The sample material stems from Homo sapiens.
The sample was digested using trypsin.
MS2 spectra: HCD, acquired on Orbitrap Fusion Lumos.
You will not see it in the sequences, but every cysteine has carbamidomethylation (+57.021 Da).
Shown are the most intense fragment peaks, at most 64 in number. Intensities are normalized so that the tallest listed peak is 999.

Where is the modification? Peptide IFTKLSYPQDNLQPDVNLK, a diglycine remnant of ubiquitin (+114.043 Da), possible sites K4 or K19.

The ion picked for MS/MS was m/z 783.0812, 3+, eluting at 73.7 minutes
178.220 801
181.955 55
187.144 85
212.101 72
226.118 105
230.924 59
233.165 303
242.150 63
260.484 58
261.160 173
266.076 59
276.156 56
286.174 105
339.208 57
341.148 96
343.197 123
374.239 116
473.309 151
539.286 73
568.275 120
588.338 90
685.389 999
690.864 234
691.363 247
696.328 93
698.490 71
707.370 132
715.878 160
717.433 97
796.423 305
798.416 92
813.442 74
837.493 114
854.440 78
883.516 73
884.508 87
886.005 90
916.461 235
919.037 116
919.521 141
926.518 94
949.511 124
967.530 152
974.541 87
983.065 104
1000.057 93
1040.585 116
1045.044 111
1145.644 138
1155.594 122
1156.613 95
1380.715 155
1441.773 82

y6 at 685.389, y12++ at 690.864 and y12 at 1380.715 will fit K4 but will not fit K19. The modified residue is K4: IFTK[+114.0429]LSYPQDNLQPDVNLK.

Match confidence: 99%
Fragment matches:
y6	685.389
y7-NH3	796.423
a2	233.165
y12++ 13C	691.363
y12++	690.864
b2	261.160
y12	1380.715
b7	967.530
y4	473.309
b7-H2O	949.511
y6++	343.197
y10	1155.594
int PQDNL	568.275
y3	374.239
y9	1040.585
int PQ	226.118
b5	717.433
int PQD	341.148
y8	926.518
int PQDNLQ	696.328
y5	588.338
y7	813.442
int PDVNL	539.286
int LQ	242.150